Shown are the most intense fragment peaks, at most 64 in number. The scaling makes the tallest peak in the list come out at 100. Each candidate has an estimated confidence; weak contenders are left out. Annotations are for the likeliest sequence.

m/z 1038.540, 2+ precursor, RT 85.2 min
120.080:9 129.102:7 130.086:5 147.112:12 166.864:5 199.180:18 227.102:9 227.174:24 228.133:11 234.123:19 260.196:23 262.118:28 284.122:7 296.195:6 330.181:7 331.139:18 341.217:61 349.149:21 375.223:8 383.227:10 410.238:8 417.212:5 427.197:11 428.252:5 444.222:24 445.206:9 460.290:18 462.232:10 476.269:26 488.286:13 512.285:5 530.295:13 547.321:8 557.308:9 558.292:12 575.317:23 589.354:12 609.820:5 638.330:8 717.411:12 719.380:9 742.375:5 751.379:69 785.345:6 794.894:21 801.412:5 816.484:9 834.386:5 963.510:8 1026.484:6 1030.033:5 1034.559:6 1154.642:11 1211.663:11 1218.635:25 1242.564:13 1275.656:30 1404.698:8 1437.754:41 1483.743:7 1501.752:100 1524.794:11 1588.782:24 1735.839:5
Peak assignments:
* 147.112 = y1
* 260.196 = y2
* 375.223 = y3
* 476.269 = y4
* 589.354 = y5
* 717.411 = y6
* 816.484 = y7
* 963.510 = y8
* 1034.559 = y9
* 1218.635 = y11
* 609.820 = y11^2
* 1275.656 = y12
* 638.330 = y12^2
* 1404.698 = y13
* 1501.752 = y14
* 751.379 = y14^2
* 1588.782 = y15
* 794.894 = y15^2
* 1735.839 = y16
* 227.174 = b2
* 341.217 = b3
* 488.286 = b4
* 575.317 = b5
* 801.412 = b7
* 129.102 = y1-H2O
* 130.086 = y1-NH3
* 1154.642 = y11-CH4SO
* 1211.663 = y12-CH4SO
* 1437.754 = y14-CH4SO
* 1483.743 = y14-H2O
* 719.380 = y14-CH4SO^2
* 742.375 = y14-H2O^2
* 1524.794 = y15-CH4SO
* 557.308 = b5-H2O
* 558.292 = b5-NH3
* 199.180 = a2
* 460.290 = a4
* 547.321 = a5
* 227.102 = int PE
* 228.133 = int LN
* 234.123 = int NF-CO
* 262.118 = int NF
* 284.122 = int PEG
* 331.139 = int NFS-H2O
* 349.149 = int NFS
* 462.232 = int LNFS
* 120.080 = immonium F
Ranking: {"LLNFSPEGPSAM[+15.9949]VQITDLK": "99%"}
Mods: oxidation on M12; Backbone bonds with an ion: 16 of 18; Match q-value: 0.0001

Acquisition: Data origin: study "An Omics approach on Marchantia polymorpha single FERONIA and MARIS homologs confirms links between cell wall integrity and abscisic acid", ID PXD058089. This one is from Marchantia polymorpha. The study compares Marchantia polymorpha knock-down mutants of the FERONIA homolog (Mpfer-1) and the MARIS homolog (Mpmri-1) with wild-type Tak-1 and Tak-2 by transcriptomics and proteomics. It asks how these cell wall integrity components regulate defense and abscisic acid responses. Recorded for this sample: run type: fraction series; material: thallus with rhizoids; pooled conditions: Tak-1, Tak-2, Mpfer-1, Mpmri-1; extract: strong cation exchange fractionation; fraction: SCX fraction 7. Digest: trypsin. The fragmentation method was HCD, and the measurements were made on Q Exactive Plus.